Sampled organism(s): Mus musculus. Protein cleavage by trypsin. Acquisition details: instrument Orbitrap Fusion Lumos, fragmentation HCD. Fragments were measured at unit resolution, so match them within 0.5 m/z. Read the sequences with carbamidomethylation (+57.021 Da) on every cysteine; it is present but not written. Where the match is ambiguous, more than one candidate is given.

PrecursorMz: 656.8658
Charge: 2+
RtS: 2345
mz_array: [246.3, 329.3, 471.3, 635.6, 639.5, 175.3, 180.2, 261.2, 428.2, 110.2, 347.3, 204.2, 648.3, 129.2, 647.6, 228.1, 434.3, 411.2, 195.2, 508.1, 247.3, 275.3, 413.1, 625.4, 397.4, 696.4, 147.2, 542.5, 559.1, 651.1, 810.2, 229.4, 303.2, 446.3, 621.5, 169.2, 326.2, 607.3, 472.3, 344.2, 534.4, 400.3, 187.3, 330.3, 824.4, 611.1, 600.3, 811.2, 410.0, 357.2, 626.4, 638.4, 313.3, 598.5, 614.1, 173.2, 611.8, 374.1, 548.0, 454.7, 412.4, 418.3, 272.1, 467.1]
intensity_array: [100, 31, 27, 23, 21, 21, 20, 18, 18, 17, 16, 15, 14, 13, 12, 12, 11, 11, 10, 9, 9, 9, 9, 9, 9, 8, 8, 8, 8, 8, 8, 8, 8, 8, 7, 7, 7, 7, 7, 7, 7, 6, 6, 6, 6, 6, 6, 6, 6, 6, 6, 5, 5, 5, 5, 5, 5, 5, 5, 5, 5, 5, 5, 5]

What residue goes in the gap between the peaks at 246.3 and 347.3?
The distance between the peaks is 101.0, which fits the residue mass of threonine (T), 101.0.

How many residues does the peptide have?
Peptide length = 14 residues.

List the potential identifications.
SSATVGPK[Carbamyl]APAVGK
Confidence: 0.90

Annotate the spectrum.
  129.2 y1-H2O
  147.2 y1 or a2
  175.3 b2
  204.2 y2
  228.1 b3-H2O
  246.3 b3
  303.2 y3
  329.3 b4-H2O
  347.3 b4
  418.3 a5
  428.2 b5-H2O
  434.3 y9^2
  446.3 b5
  471.3 y5
  472.3 y5 iso1
  542.5 y6
  600.3 b7
  696.4 y7-NH3

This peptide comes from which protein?
Histone H2AX (H2ax, P27661), residues 121 to 134.

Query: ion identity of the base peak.
m/z 246.3 corresponds to b3, i.e. the first 3 residues (SSA), charge 1+.

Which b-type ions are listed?
b2, b3, b4, b5 and b7.